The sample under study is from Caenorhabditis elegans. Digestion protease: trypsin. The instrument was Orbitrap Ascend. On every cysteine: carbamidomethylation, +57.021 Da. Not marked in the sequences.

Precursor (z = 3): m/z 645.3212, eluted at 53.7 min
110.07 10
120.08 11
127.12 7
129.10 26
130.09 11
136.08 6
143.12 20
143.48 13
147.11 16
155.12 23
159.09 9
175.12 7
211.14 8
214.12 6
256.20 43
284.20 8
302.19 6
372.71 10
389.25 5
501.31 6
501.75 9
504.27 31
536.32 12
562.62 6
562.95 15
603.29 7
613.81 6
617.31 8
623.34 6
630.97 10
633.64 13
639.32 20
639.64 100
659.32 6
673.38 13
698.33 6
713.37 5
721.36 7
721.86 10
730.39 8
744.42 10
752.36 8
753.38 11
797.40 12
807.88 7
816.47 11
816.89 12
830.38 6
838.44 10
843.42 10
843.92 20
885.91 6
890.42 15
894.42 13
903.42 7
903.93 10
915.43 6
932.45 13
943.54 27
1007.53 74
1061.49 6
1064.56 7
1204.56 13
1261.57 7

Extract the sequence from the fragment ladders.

For the precursor at m/z 645.3212 in charge state 3+, the neutral mass is 1932.942 Da.

From a start of water plus a proton (19.018), the y ions read from the C-terminal end:
y1 147.11: +128.09 = K
y3 389.25: +242.14 = a gap, perhaps E + L/I, or K + N
y4 536.32: +147.07 = F
y5 673.38: +137.06 = H
y6 744.42: +71.04 = A
y ion 1204.56: +460.14 = a stretch that the mass alone does not identify
The gap from the last y ion to the whole peptide (MH+) is 729.39, which corresponds to a stretch that the mass alone does not identify

b ladder, starting at 1.007 for a proton, read from the N-terminus:
b1 155.12: +154.11 = K with the terminal +26.02
b2 302.19: +147.07 = F
b4 617.31: +315.12 = a gap, perhaps E + W
b5 730.39: +113.08 = L/I
b7 932.45: +202.06 = a gap, perhaps A + M, or D + S
b8 1061.49: +129.04 = E
b10 1261.57: +200.08 = a gap, perhaps A + E

Given the precursor mass, the b ion at 1061.49 and the y ion at 744.42 break bonds that are 129.05 apart: E

Putting the steps together: (+26)-KF[315.12]L[202.06]EEAHF[242.14]K. This is not a full sequence. L is written for L/I.

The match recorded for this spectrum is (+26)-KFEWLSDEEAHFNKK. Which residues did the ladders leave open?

Gap 315.12 -> EW (315.122)
Gap 202.06 -> SD (202.059)
Gap 242.14 -> NK (242.138)
Whole peptide: calculated 1932.937 Da, measured 1932.942.

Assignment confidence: 90%
Assignments:
* 147.11 = y_1
* 389.25 = y_3
* 536.32 = y_4
* 673.38 = y_5
* 744.42 = y_6
* 372.71 = y_6^2
* 501.75 = y_8^2
* 1204.56 = y_10
* 659.32 = y_11^2
* 752.36 = y_12^2
* 816.89 = y_13^2
* 890.42 = y_14^2
* 155.12 = b_1
* 302.19 = b_2
* 617.31 = b_4
* 730.39 = b_5
* 932.45 = b_7
* 1061.49 = b_8
* 1261.57 = b_10
* 830.38 = b_13^2
* 894.42 = b_14^2
* 129.10 = y_1-18
* 130.09 = y_1-17
* 807.88 = y_13-18^2
* 713.37 = b_5-17
* 915.43 = b_7-17
* 885.91 = b_14-17^2
* 127.12 = a_1
* 639.32 = parent-18^3
* 639.64 = parent-17^3
* 110.07 = Imm-H
* 120.08 = Imm-F
* 159.09 = Imm-W